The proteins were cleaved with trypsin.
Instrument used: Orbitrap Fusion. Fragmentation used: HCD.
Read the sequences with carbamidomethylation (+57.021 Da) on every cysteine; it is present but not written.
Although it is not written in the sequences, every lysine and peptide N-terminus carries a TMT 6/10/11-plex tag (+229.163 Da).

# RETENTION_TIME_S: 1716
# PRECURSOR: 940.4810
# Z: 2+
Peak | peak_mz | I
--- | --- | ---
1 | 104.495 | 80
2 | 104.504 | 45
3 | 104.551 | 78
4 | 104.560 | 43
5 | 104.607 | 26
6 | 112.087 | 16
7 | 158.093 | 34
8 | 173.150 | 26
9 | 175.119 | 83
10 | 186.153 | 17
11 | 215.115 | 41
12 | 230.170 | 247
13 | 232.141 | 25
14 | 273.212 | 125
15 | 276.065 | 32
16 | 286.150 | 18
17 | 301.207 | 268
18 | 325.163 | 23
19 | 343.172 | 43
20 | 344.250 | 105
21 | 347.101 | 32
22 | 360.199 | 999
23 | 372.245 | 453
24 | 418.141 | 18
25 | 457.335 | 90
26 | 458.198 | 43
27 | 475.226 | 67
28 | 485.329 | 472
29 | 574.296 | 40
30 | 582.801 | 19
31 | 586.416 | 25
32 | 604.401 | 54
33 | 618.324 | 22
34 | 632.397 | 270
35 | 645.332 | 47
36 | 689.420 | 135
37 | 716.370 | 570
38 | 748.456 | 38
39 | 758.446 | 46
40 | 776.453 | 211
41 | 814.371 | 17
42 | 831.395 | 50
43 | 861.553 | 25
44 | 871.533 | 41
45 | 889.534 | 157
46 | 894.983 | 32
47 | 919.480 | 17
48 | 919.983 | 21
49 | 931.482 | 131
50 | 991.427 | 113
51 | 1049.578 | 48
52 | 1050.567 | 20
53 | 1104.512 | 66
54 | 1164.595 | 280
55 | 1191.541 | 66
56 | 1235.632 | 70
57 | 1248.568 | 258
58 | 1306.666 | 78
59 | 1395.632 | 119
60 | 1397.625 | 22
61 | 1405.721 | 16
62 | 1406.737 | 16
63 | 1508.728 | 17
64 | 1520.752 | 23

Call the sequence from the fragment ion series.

Precursor m/z 940.4810 at 2+ works out to 1878.947 Da neutral mass.

y ladder from the C-terminus, baseline water + proton = 19.018:
y1 175.119: +156.101 = R
y2 232.141: +57.022 = G
y ion 360.199: +128.058 = a gap, perhaps Q, or A + G
y ion 475.226: +115.027 = D
y ion 574.296: +99.070 = V
y ion 645.332: +71.036 = A
y ion 716.370: +71.038 = A
y ion 831.395: +115.025 = D
y ion 991.427: +160.032 = C(+57.02)
y ion 1104.512: +113.085 = L/I
y ion 1191.541: +87.029 = S
y ion 1248.568: +57.027 = G
y ion 1395.632: +147.064 = F
y ion 1508.728: +113.096 = L/I
From the end of the y ladder to the whole peptide (MH+): 371.23 = tentatively A + A, after taking off the terminal +229.16

Take a proton (1.007) as the start and read the b series from the N-terminus:
b1 301.207: +300.200 = A with the terminal +229.16
b2 372.245: +71.038 = A
b3 485.329: +113.084 = L/I
b4 632.397: +147.068 = F
b5 689.420: +57.023 = G
b6 776.453: +87.033 = S
b7 889.534: +113.081 = L/I
b9 1164.595: +275.061 = a gap, perhaps C(+57.02) + D
b10 1235.632: +71.037 = A
b11 1306.666: +71.034 = A
b13 1520.752: +214.086 = a gap, perhaps D + V

Putting the steps together: AALFGSLCDAAVD<128.058>GR. This is not a full sequence. Leu and Ile weigh the same, so both are written L.

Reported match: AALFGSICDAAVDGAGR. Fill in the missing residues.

GA accounts for the 128.058 gap (calc. 128.059).
The whole peptide comes to 1878.946 Da, against 1878.947 measured.

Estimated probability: 99%
Interpreted peaks: {"y4+": 360.199, "y8+": 716.370, "b3+": 485.329, "b2+": 372.245, "b9+": 1164.595, "b4+": 632.397, "b1+": 301.207, "y13+": 1248.568, "intact tag": 230.170, "b6+": 776.453, "b7+": 889.534, "b5+": 689.420, "precursor-H2O++": 931.482, "a1+": 273.212, "y14+": 1395.632, "y10+": 991.427, "a2+": 344.250, "a3+": 457.335, "y1+": 175.119, "b11+": 1306.666, "b10+": 1235.632, "y5+": 475.226, "y11+": 1104.512, "y12+": 1191.541, "a4+": 604.401, "y9+": 831.395, "y7+": 645.332, "b6-H2O+": 758.446, "y5-NH3+": 458.198, "y4-NH3+": 343.172, "y2-NH3+": 215.115, "y6+": 574.296, "a6+": 748.456, "y1-NH3+": 158.093, "internal CD": 276.065, "internal CDA": 347.101, "y2+": 232.141, "b13+": 1520.752, "internal CDAA": 418.141, "y3-NH3+": 286.150, "y15+": 1508.728, "y9-NH3+": 814.371, "Imm-R-NH3": 112.087}